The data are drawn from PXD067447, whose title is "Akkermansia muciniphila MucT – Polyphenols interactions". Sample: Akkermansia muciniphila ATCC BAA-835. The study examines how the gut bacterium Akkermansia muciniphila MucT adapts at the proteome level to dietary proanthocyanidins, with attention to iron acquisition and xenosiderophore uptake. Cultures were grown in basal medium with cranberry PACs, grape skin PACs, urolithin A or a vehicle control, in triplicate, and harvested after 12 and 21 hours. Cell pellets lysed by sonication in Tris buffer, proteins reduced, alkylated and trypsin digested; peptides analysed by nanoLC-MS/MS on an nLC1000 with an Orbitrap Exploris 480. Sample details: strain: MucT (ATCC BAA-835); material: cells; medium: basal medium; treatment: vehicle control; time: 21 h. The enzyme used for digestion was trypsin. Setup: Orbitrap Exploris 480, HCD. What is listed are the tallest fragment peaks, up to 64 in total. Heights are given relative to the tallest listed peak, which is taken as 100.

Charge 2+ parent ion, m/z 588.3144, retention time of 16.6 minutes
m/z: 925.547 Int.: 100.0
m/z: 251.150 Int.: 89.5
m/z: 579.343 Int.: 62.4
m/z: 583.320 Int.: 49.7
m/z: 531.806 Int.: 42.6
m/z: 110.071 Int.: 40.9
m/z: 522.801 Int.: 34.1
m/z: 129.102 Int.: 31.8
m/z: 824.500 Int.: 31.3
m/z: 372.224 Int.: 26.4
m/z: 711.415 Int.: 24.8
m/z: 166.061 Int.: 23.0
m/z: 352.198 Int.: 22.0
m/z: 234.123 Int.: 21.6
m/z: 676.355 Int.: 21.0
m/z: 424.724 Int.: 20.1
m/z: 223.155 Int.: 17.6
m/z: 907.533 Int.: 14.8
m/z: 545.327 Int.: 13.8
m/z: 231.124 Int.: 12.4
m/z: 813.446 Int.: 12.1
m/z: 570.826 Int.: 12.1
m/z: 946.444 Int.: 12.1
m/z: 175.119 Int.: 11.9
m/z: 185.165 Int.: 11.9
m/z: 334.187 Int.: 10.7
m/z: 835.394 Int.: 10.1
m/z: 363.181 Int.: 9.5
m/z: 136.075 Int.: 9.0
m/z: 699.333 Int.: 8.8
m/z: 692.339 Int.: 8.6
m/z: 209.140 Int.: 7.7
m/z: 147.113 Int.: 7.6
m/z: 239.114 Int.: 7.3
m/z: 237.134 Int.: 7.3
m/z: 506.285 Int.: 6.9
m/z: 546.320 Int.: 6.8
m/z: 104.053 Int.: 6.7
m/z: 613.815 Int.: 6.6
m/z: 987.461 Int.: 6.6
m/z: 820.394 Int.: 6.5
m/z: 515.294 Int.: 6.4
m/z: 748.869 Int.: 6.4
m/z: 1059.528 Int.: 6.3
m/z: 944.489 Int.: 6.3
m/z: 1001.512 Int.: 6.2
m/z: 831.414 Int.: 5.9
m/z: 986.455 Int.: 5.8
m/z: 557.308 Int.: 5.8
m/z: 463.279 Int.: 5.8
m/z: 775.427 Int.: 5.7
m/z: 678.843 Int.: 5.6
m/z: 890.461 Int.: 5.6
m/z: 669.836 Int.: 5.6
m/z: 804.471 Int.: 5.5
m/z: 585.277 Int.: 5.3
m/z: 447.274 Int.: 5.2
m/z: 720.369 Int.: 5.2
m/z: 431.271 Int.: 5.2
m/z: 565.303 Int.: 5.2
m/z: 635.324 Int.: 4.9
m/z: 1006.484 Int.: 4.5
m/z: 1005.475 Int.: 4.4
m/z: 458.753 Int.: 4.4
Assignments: imm(M) at 104.053 | y1 at 175.119 | a2 at 185.165 | y3 at 363.181 | y7(2+) at 424.724 | y6 at 692.339 | b7 at 813.446 | y7-NH3 at 831.414 | b8 at 944.489 | y8-NH3 at 946.444 | b9 at 1001.512 | y9-NH3 at 1059.528
Putative peptide: VLDRSLEMGR (0.90)
Calculated monoisotopic mass: 1174.6128 Da; Matched intensity: 12%; Bonds covered: 5 of 9; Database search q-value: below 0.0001; Taxon: Akkermansia muciniphila; Precursor neutral mass: 1174.614 Da; Residues the ladder does not order: V1-D3, S5-E7
Probable co-eluting peptide: KHVLDYDDVMNKQR, charge 3, m/z 587.63; its peaks: y3 at 431.271 | y5 at 676.355 | y6 at 775.427 | b8 at 986.455 | y8 at 1005.475